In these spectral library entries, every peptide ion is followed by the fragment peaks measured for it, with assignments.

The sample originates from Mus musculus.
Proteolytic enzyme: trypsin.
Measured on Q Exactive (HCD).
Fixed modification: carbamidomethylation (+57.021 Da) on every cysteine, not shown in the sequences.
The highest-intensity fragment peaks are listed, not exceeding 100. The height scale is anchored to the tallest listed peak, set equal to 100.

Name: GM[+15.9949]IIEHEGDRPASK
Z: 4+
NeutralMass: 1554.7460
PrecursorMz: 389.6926
moz: [109.015,110.068,110.071,112.087,113.071,115.087,120.080,124.039,129.102,130.065,130.086,141.065,144.023,146.059,147.112,152.831,169.133,175.086,175.118,183.075,186.124,187.143,188.037,199.180,205.063,206.421,206.433,215.138,221.103,226.118,226.154,227.101,234.144,243.083,249.098,261.155,267.108,270.052,300.028,302.872,302.888,303.174,315.177,317.171,332.831,344.018,356.938,362.029,362.205,365.694,369.844,371.228,373.695,388.059,418.171,423.262,440.191,455.226,469.921,492.183,498.745,501.703,528.729,546.268,550.223,551.225,554.261,558.337,560.805,563.266,619.812,712.372,730.382,859.422,1182.250]
y: [6,7,77,7,17,7,20,61,100,7,38,25,6,7,33,7,6,8,22,7,8,7,10,27,20,25,76,9,18,9,9,10,9,6,34,12,15,6,9,12,8,6,8,10,10,15,17,10,11,16,7,21,7,8,10,6,11,8,7,8,32,7,8,11,9,13,14,7,7,14,15,7,21,22,7]
ann: [null,null,"immonium H","immonium R-NH3",null,null,null,null,"y1-H2O",null,"y1-NH3","b2-CH4SO",null,null,"y1",null,null,null,null,null,null,null,null,null,"b2",null,null,null,null,null,null,null,"y2",null,null,null,null,null,null,null,null,null,null,null,"y9(3+)",null,null,null,null,"y7(2+)",null,null,"parent-CH4SO(4+)",null,null,null,null,null,null,null,"y9(2+)",null,null,null,null,null,"y10-H2O(2+)","y5",null,"y10(2+)","y11(2+)","y7-H2O","y7","y8",null]
Probability correct: 99%